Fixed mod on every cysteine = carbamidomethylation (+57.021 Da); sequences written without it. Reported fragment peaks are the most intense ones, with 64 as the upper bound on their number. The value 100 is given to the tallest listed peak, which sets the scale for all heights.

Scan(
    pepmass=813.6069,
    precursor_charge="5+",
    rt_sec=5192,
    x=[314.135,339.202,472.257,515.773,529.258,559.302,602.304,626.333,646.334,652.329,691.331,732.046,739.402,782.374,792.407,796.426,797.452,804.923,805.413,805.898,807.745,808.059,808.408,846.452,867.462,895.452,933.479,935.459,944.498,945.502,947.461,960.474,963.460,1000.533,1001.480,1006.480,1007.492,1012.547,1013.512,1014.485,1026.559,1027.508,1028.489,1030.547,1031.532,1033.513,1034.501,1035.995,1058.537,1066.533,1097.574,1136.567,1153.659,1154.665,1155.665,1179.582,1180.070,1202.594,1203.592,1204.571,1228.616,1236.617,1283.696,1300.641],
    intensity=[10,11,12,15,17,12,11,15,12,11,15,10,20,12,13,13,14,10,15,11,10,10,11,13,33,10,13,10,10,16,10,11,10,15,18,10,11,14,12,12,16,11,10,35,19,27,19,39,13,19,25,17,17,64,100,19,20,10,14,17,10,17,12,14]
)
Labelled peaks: y5+ at 559.30; y6+ +S at 646.33; y8+ +SL at 846.45; y9+ +S at 933.48; y10+ +P at 1030.55; y10++ at 515.77; y20++ at 1036.00; y23++ +SSL at 1179.58; y25++ +EI at 1300.64; b5+ at 529.26; b7+ +PI at 739.40; b8+ +Q at 867.46; y10-H2O+ at 1012.55; y10-NH3+ at 1013.51; internal PSE at 314.14; internal PIQ at 339.20; internal PSEPIQ at 652.33
Candidate: SKPSEPIQPVNTWEISSLPSSTVTSETLPSSLSPSVEK with a calcium ion in place of two protons (+37.947 Da) (unlocalised)
Conf.: tentative

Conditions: The biological material was derived from Homo sapiens. Proteins were digested with trypsin. MS/MS on Q Exactive HF, fragmentation by HCD.